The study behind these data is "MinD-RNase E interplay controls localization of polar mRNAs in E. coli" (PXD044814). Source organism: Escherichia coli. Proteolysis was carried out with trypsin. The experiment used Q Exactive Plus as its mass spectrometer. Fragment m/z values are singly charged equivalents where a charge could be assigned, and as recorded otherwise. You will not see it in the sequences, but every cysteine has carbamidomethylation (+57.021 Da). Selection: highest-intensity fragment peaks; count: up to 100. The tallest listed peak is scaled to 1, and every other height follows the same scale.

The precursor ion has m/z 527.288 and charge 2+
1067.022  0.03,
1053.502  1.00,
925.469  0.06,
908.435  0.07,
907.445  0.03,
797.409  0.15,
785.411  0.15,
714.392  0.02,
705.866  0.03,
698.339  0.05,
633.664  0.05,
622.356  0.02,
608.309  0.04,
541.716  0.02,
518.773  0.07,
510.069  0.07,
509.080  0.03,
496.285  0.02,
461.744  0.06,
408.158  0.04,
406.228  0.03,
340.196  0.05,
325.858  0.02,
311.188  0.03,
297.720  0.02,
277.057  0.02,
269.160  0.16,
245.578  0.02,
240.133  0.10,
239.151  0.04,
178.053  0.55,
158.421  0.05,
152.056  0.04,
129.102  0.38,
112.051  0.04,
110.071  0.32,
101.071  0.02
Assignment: KQVSDGVAHI (very strong, 99%)
Modified residues: none | Elemental formula: C45H76N14O15 | Calculated monoisotopic mass: 1052.5615 Da | Intensity explained: 33% | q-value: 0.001 | Taxon: Escherichia coli | Order not fixed by the main ion series: S4-D5, G6-V7, H9-I10
Peak annotations: 269.160 -> y2, 340.196 -> y3, 496.285 -> y5, 698.339 -> y7, 797.409 -> y8, 925.469 -> y9, 785.411 -> b8, 908.435 -> y9-NH3, 239.151 -> b2-H2O, 240.133 -> b2-NH3, 518.773 -> p-NH3²⁺, 101.071 -> immonium Q, 110.071 -> immonium H